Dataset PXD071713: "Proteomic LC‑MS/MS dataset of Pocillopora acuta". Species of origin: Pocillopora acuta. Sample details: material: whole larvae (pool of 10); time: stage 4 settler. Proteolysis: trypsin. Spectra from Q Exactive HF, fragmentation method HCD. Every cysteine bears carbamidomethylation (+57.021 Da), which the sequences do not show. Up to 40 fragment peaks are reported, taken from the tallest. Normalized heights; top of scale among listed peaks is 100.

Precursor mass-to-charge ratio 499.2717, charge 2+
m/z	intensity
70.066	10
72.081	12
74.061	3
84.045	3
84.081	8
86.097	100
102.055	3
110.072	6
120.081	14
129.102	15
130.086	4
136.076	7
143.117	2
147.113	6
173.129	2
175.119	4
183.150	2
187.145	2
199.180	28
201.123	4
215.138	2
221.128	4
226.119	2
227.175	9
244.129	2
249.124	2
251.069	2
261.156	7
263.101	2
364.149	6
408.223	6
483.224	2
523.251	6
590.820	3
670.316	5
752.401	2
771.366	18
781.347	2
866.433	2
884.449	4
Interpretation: ILTFDFNK, probability 99%
Elemental formula: C48H72N10O13 | Theoretical neutral mass: 996.5280 Da | Precursor mass error: +0.8 ppm | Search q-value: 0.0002 | Neutral mass: 996.529 Da | Order not fixed by the main ion series: none
Peak identities: imm(T) at 74.061; imm(K-NH3) at 84.081; imm(L/I) at 86.097; imm(F) at 120.081; y1-H2O at 129.102; y1-NH3 at 130.086; y1 at 147.113; internal LT-CO at 187.145; a2 at 199.180; internal LT at 215.138; internal TF-CO at 221.128; b2 at 227.175; y2-NH3 at 244.129; internal TF at 249.124; y2 at 261.156; internal FD at 263.101; internal TFD at 364.149; y3 at 408.223; y4 at 523.251; y5 at 670.316; y6 at 771.366; y7-H2O at 866.433; y7 at 884.449